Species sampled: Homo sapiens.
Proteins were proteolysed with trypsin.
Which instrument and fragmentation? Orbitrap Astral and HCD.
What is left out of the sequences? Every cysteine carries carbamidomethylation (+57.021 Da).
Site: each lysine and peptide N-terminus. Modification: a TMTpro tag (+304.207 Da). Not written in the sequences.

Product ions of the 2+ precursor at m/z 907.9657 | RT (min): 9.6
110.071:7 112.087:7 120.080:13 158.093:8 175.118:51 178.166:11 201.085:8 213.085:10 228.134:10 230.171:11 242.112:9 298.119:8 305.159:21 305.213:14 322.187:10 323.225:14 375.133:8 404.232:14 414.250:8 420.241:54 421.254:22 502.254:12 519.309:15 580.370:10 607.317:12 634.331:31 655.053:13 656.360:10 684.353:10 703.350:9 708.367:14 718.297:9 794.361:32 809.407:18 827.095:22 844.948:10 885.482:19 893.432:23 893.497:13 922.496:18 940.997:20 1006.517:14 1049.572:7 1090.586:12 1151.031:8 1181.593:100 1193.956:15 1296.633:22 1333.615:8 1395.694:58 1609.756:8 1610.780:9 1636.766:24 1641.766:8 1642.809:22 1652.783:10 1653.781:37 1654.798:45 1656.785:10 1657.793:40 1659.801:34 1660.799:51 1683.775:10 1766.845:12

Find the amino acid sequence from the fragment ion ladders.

The neutral mass calculated from the precursor m/z 907.9657 and charge 2+ is 1813.917 Da.

We read the y series from the C-terminus, starting from water plus a proton (19.018):
y1 175.118: +156.100 = R
y2 322.187: +147.069 = F
y3 421.254: +99.067 = V
y ion 607.317: +186.063 = maybe W, or A + D, or E + G; order not shown
y ion 708.367: +101.050 = T
y ion 809.407: +101.040 = T
y ion 922.496: +113.089 = L/I
y ion 1181.593: +259.097 = maybe C(+57.02) + V, or M + Q; order not shown
y ion 1296.633: +115.040 = D
y ion 1395.694: +99.061 = V
The gap from the last y ion to the whole peptide (MH+) is 419.23, which corresponds to D with the terminal +304.21

The b-ion series, read from the N-terminus, with a start of 1.007 (one proton):
b1 420.241: +419.234 = D with the terminal +304.21
b2 519.309: +99.068 = V
b3 634.331: +115.022 = D
b4 794.361: +160.030 = C(+57.02)
b5 893.432: +99.071 = V
b6 1006.517: +113.085 = L/I

Result: DVDCVLTT[186.063]VFR, incomplete where a mass is shown. Leu and Ile weigh the same, so both are written L.

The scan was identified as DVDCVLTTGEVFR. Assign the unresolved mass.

GE weighs 186.064, for the gap of 186.063.
Calculated mass 1813.920 Da; observed 1813.917 Da.

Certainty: secure
Ions assigned: 112.087 immonium R-NH3; 120.080 immonium F; 158.093 y1-NH3; 175.118 y1; 305.159 y2-NH3; 305.213 cleaved tag; 322.187 y2; 375.133 internal VDC; 404.232 y3-NH3; 420.241 b1; 421.254 y3; 519.309 b2; 607.317 y5; 634.331 b3; 708.367 y6; 794.361 b4; 809.407 y7; 893.432 b5; 922.496 y8; 1006.517 b6; 1181.593 y10; 1296.633 y11; 1395.694 y12